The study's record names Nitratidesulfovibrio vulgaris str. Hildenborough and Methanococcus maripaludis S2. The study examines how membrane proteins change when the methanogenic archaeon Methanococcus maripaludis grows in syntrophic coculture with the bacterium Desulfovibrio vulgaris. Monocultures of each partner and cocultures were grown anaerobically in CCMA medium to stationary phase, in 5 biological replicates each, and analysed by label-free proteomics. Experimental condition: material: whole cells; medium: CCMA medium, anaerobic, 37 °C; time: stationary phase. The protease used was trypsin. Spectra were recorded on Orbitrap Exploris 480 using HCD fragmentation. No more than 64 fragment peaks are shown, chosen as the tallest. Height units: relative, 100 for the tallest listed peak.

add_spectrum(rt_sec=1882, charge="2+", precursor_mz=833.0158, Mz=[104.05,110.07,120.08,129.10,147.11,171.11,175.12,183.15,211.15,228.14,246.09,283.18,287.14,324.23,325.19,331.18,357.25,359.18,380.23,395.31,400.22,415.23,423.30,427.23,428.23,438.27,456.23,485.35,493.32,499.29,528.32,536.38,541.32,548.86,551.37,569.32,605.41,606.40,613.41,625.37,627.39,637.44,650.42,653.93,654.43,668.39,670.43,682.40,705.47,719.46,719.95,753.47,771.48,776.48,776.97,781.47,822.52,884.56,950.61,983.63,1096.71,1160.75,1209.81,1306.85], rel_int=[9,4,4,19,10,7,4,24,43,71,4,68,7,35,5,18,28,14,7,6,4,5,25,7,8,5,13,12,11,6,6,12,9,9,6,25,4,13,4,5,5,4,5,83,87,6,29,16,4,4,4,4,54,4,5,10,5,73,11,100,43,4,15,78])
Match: LGGMPLIVITGQKPIK
Assignment confidence: 99%
Mods: none; Molecular formula: C77H137N19O19S; Theoretical neutral mass: 1664.0059 Da; Mass error: +6.7 ppm; Intensity explained: 83%; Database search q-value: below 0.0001; Protein: Thiamine pyrophosphate-requiring enzyme (DVU_3293, Q725Y1); Neutral mass: 1664.017 Da; Order not shown by the fragments: L1-G2, P14-I15
Fragment annotation: 147.11 (y1+); 357.25 (y3+); 485.35 (y4+); 613.41 (y5+); 670.43 (y6+); 771.48 (y7+); 884.56 (y8+); 983.63 (y9+); 1096.71 (y10+); 548.86 (y10++); 1209.81 (y11+); 605.41 (y11++); 1306.85 (y12+); 653.93 (y12++); 719.46 (y13++); 171.11 (b2+); 228.14 (b3+); 359.18 (b4+); 456.23 (b5+); 569.32 (b6+); 682.40 (b7+); 781.47 (b8+); 129.10 (y1-H2O+); 753.47 (y7-H2O+); 331.18 (a4+); 428.23 (a5+); 541.32 (a6+); 183.15 (internal PL-CO); 211.15 (internal PL); 246.09 (internal GGM); 287.14 (internal TGQ); 324.23 (internal PLI); 400.22 (internal ITGQ); 415.23 (internal TGQK); 423.30 (internal PLIV); 536.38 (internal PLIVI); 104.05 (imm M); 654.43 (y12++ isotope); 719.95 (y13++ isotope)